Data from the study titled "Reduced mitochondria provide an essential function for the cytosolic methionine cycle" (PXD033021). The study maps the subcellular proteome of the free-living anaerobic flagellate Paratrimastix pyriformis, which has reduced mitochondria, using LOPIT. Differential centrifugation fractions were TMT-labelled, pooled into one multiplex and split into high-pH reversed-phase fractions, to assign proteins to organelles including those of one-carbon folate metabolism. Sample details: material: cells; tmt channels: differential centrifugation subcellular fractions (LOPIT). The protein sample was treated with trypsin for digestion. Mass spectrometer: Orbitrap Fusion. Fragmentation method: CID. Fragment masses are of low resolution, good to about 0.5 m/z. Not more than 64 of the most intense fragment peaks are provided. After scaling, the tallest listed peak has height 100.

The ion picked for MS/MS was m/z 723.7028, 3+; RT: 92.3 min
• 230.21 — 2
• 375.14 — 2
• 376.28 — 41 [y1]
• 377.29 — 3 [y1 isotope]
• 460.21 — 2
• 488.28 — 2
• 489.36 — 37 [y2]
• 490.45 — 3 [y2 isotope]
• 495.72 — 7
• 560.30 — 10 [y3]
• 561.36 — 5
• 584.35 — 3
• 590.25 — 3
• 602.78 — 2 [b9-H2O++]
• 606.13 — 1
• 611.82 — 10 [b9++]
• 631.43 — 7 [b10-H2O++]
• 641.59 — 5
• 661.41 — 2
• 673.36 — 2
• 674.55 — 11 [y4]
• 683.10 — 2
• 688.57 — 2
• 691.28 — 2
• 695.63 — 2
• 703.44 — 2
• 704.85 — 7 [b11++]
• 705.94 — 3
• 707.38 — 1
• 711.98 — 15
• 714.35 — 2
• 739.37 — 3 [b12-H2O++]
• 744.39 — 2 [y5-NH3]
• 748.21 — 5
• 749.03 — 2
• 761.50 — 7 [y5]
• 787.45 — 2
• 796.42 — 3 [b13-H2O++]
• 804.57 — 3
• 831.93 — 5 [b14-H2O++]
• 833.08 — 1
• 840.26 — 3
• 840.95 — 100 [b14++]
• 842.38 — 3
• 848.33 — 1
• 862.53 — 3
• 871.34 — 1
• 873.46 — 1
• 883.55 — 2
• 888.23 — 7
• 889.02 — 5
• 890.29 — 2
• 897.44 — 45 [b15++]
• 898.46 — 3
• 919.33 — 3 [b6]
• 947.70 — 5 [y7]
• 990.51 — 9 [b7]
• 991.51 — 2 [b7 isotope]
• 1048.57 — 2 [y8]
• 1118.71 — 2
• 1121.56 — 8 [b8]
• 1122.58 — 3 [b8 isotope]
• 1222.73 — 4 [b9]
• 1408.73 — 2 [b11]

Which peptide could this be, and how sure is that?
[TMT6plex]-ISC[Carbamidomethyl]EEAAMTGESNAIK[TMT6plex] (99%)